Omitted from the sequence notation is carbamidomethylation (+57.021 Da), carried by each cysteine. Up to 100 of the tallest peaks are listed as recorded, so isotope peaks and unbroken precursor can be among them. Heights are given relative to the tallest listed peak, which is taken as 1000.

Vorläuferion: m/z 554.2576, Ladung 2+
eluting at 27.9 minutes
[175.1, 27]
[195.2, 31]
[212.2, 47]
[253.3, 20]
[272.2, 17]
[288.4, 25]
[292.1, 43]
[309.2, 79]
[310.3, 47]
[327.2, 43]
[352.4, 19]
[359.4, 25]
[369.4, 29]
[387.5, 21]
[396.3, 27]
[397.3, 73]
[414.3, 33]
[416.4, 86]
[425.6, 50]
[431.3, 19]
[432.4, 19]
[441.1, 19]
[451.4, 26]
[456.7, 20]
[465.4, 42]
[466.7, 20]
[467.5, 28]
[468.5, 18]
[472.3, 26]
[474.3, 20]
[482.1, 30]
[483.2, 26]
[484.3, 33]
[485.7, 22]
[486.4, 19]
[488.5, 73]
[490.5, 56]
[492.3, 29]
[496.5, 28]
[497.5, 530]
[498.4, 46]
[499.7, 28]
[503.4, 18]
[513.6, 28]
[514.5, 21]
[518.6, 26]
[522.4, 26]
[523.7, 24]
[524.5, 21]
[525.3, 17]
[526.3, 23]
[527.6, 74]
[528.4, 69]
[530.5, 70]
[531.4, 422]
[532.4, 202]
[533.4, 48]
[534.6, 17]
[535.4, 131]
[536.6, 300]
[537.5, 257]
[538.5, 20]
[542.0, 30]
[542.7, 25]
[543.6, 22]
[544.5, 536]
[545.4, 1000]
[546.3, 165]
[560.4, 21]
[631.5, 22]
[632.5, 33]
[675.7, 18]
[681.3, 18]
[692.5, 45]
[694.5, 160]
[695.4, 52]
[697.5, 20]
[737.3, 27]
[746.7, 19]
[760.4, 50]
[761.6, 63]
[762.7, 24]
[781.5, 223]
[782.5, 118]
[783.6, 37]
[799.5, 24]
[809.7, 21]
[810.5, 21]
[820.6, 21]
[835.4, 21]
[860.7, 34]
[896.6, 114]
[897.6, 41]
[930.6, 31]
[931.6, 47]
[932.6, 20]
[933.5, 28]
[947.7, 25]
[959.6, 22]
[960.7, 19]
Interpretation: NPDSYN(+0.98)GAIR - 99%
Mods: deamidation on N6 | Monoisotopic mass: 1106.4993 Da | Error: +1.3 ppm | Share of listed intensity explained: 48% | Backbone bonds with an ion: 9 of 9 | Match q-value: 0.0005 | Species: Mus musculus | Neutral mass: 1106.501 Da | Order taken from the database: none
Fragment assignments: 175.1 = y1, 195.2 = b2-17, 212.2 = b2, 288.4 = y2, 309.2 = b3-18, 327.2 = b3, 359.4 = y3, 396.3 = b4-18, 414.3 = b4, 416.4 = y4, 497.5 = y9(2+), 531.4 = y5, 532.4 = y5 M+1, 545.4 = parent-18(2+), 694.5 = y6, 695.4 = y6 M+1, 781.5 = y7, 782.5 = y7 M+1, 896.6 = y8, 897.6 = y8 M+1, 933.5 = b9

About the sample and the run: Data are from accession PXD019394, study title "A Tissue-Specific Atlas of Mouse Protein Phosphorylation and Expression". The sample comes from Mus musculus. Conditions of this sample: run type: fraction series; material: brain; extract: whole proteome, in-gel tryptic digest; fraction: 8. Proteins were subjected to digestion with trypsin. MS instrument: LTQ Orbitrap | fragmentation: CID. Fragment masses are of low resolution, good to about 0.5 m/z.